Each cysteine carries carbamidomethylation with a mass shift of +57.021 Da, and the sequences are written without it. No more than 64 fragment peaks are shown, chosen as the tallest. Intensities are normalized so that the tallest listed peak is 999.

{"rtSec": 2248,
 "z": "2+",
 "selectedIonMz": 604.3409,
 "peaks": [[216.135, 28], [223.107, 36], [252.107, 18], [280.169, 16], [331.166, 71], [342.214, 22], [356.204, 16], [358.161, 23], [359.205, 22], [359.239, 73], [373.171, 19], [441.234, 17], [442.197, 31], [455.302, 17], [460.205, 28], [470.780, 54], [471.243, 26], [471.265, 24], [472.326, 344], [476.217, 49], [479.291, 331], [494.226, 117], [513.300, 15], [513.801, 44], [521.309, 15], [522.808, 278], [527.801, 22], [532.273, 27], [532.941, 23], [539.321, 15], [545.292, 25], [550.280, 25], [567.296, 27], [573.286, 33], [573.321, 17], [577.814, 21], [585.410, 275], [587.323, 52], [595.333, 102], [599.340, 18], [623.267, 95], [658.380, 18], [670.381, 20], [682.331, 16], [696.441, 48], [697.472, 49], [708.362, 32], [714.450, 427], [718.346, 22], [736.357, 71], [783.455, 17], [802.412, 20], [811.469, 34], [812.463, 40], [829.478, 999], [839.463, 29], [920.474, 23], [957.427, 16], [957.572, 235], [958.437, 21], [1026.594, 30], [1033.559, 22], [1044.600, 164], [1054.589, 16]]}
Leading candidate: YSKDEILALR
Probability: 0.90
Runners-up: YSKDEIIALR - 0.10
Modified residues: none; Chemical formula: C54H90N14O17; Theoretical neutral mass: 1206.6608 Da; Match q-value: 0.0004; Measured neutral mass: 1206.667 Da
Labelled peaks (best match): 359.239 -> y3, 472.326 -> y4, 585.410 -> y5, 714.450 -> y6, 829.478 -> y7, 957.572 -> y8, 479.291 -> y8^2+, 1044.600 -> y9, 522.808 -> y9^2+, 494.226 -> b4, 623.267 -> b5, 736.357 -> b6, 920.474 -> b8, 1033.559 -> b9, 342.214 -> y3-NH3, 455.302 -> y4-NH3, 696.441 -> y6-H2O, 811.469 -> y7-H2O, 470.780 -> y8-NH3^2+, 1026.594 -> y9-H2O, 513.801 -> y9-H2O^2+, 476.217 -> b4-H2O, 718.346 -> b6-H2O, 223.107 -> a2, 708.362 -> a6, 595.333 -> p-H2O^2+, 216.135 -> int. SK, 358.161 -> int. DEI, 373.171 -> int. KDE, 460.205 -> int. SKDE, 471.243 -> int. DEIL

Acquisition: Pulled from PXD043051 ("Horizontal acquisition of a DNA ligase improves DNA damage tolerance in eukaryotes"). The sample under study is from Adineta vaga. Conditions of this sample: material: whole animal soluble protein extract. Peptides were generated by digestion with trypsin. The mass spectrometer used for acquisition was timsTOF Pro.